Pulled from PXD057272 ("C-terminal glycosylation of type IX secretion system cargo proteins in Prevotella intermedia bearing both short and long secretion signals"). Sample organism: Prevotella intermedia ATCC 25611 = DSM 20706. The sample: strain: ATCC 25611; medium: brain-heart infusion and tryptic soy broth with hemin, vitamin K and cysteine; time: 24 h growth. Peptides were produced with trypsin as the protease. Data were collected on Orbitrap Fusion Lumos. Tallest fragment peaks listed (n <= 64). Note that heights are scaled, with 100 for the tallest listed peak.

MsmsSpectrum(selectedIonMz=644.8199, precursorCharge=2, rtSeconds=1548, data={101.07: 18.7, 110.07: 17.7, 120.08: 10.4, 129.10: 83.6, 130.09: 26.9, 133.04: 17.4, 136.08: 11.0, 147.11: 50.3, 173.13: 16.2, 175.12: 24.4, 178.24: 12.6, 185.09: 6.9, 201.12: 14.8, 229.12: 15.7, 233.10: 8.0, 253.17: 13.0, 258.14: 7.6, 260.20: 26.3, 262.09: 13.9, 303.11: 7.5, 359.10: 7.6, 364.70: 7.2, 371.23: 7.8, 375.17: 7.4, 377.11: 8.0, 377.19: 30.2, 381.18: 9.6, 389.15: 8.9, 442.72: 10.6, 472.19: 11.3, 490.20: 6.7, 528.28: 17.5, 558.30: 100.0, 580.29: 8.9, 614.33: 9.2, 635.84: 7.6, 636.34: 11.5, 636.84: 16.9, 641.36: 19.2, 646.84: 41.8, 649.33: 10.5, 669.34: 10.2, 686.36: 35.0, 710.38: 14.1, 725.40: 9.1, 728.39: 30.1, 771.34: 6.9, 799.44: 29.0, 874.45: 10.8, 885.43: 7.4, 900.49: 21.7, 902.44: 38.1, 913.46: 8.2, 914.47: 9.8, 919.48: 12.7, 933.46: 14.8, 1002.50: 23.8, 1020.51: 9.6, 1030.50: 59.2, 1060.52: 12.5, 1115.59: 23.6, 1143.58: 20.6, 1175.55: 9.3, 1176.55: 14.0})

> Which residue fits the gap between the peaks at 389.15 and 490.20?
The gap equals 101.05 and corresponds to threonine (T), which has a residue mass of 101.05.

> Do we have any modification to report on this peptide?
Yes, the peptide has carbamidomethylation on C3.

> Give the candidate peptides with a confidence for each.
IDC(cam)TLQPTGQR (99%)

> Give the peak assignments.
| m/z | ion |
|---|---|
| 175.12 | y1 |
| 558.30 | y5 |
| 686.36 | y6 |
| 799.44 | y7 |
| 900.49 | y8 |
| 1060.52 | y9 |
| 1175.55 | y10 |
| 229.12 | b2 |
| 389.15 | b3 |
| 490.20 | b4 |
| 669.34 | y6-NH3 |
| 472.19 | b4-H2O |
| 201.12 | a2 |
| 359.10 | internal DC(cam)T-H2O |
| 375.17 | internal C(cam)TL |
| 377.11 | internal DC(cam)T |
| 101.07 | imm(Q) |
| 133.04 | imm(C(cam)) |

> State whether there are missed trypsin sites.
Zero missed sites.

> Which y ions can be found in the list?
y1, y5, y6, y7, y8, y9 and y10.

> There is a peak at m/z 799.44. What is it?
The identity of the m/z 799.44 peak is y7: the last 7 residues (LQPTGQR), charge 1+.

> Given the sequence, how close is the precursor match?
Using the theoretical m/z of 644.8193, one obtains an error of +0.9 ppm.